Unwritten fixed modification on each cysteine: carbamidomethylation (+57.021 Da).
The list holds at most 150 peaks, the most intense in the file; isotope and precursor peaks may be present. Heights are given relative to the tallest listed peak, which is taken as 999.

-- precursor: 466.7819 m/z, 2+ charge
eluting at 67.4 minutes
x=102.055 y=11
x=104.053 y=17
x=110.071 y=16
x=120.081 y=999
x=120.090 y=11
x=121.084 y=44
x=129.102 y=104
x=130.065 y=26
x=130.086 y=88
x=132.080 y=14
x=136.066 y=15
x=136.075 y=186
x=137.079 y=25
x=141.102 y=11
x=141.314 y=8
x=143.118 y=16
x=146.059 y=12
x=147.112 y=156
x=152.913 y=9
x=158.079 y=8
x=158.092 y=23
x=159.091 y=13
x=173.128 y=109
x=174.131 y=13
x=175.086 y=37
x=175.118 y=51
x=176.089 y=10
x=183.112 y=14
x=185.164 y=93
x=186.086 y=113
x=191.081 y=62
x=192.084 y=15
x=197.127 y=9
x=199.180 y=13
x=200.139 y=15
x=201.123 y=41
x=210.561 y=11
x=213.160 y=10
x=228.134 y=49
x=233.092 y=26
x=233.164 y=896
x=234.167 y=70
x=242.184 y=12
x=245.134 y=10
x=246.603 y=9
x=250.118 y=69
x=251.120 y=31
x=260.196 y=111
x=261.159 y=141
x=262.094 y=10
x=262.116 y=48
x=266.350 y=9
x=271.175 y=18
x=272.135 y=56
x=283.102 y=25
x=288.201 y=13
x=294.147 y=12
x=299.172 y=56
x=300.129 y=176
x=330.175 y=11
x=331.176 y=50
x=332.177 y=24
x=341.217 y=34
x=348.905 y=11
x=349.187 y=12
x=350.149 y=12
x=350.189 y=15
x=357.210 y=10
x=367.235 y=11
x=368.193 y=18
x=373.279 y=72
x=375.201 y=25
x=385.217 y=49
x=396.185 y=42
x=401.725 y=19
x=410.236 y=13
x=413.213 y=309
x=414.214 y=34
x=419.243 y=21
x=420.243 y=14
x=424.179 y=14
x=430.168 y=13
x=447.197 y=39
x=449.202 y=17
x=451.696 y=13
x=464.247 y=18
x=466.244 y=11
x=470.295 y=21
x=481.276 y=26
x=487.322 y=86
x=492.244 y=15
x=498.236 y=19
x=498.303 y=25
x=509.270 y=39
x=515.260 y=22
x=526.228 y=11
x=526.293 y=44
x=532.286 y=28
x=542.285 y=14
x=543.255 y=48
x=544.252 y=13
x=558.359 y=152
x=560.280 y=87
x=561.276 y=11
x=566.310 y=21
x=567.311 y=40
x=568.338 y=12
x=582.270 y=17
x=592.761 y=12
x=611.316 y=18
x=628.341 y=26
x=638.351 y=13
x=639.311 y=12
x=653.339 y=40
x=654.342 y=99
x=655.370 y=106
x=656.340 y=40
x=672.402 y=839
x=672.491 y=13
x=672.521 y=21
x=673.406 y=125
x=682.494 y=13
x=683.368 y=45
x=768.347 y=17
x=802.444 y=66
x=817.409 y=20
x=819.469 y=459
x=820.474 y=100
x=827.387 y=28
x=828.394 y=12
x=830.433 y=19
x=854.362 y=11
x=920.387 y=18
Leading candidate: LFNANLIK [99%]
Calculated mass: 931.5491 Da
Share of listed intensity explained: 71%
Bonds covered: 7 of 7
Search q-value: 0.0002
Protein: glucan endo-1,3-beta-D-glucosidase (AXG93_1112s1360, A0A176WAE4)
Location: 284-291
Organism: Marchantia polymorpha
Neutral mass: 931.549 Da
Fragment annotation: 120.081 is Imm-F, 121.084 is Imm-F M+1, 129.102 is y1-H2O, 130.086 is y1-NH3, 147.112 is y1, 158.092 is int(NA-CO), 186.086 is int(NA), 200.139 is int(NL-CO), 228.134 is int(NL), 233.164 is a2, 234.167 is a2 M+1, 242.184 is y2-H2O, 260.196 is y2, 261.159 is b2, 262.116 is int(FN), 299.172 is int(ANL), 300.129 is int(NAN), 341.217 is int(NLI), 373.279 is y3, 375.201 is b3, 401.725 is y7-NH3++, 410.236 is y7++, 413.213 is int(NANL), 414.214 is int(NANL) M+1, 447.197 is int(FNAN), 470.295 is y4-NH3, 487.322 is y4, 532.286 is a5, 543.255 is b5-NH3, 558.359 is y5, 560.280 is b5, 655.370 is y6-NH3, 656.340 is b6-NH3, 672.402 is y6, 673.406 is y6 M+1, 802.444 is y7-NH3, 819.469 is y7, 820.474 is y7 M+1

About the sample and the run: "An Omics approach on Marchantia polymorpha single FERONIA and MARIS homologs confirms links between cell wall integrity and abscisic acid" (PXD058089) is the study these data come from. In terms of species, the sample is from Marchantia polymorpha. For digestion, trypsin was used. Fragmentation was carried out by HCD, with Q Exactive Plus as the instrument.